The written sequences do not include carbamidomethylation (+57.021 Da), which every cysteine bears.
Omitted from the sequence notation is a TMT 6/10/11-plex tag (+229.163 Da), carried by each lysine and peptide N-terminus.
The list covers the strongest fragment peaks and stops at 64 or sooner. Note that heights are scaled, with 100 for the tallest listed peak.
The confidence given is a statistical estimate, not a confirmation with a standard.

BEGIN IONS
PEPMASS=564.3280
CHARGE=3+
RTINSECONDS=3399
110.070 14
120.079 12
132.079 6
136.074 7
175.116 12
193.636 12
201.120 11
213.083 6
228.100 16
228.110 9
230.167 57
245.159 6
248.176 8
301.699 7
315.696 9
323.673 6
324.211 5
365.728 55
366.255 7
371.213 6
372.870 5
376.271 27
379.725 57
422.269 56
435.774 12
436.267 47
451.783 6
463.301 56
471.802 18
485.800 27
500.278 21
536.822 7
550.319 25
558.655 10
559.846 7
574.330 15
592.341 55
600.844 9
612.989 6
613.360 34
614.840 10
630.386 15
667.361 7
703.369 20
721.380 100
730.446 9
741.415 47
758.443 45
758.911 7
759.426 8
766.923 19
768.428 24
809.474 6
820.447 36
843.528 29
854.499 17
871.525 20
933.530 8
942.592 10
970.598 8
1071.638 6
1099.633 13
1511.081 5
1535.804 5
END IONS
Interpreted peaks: b1++ = 193.636 | intact tag = 230.167 | b3++ = 315.696 | b4-NH3++ = 371.213 | y1 = 376.271 | b4++ = 379.725 | b5++ = 436.267 | y2 = 463.301 | b6++ = 485.800 | b2-NH3 = 500.278 | b7++ = 550.319 | p-NH3+++ = 558.655 | y3-H2O = 574.330 | y3 = 592.341 | b3-NH3 = 613.360 | b8++ = 614.840 | b3 = 630.386 | y4-H2O = 703.369 | y4 = 721.380 | a4 = 730.446 | b4-NH3 = 741.415 | b4 = 758.443 | y5 = 820.447 | a5 = 843.528 | b5-NH3 = 854.499 | b5 = 871.525 | y6 = 933.530 | a6 = 942.592 | b6 = 970.598 | a7 = 1071.638 | b7 = 1099.633
Candidate: RMLQLVEESK, high
Modifications: only the fixed ones; Molecular formula: C68[13C]8H133N17[15N]2O21S; Intensity explained: 68%; Bonds covered: 8 of 9; Organism: Mus musculus; Observed mass: 1689.962 Da

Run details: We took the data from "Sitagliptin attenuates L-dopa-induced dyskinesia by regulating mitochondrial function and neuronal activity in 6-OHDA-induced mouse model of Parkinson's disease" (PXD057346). The sample material stems from Mus musculus. Striatal proteins digested on S-Trap with trypsin/LysC, TMT 11-plex labelled, pooled, high-pH reversed-phase fractionated into 24 fractions; nanoLC on C18 with Orbitrap Exploris 240 plus FAIMS Pro (CV -45/-60), HCD MS/MS. Protein cleavage by trypsin. Tandem mass spectra were obtained on Orbitrap Exploris 240 by means of HCD fragmentation.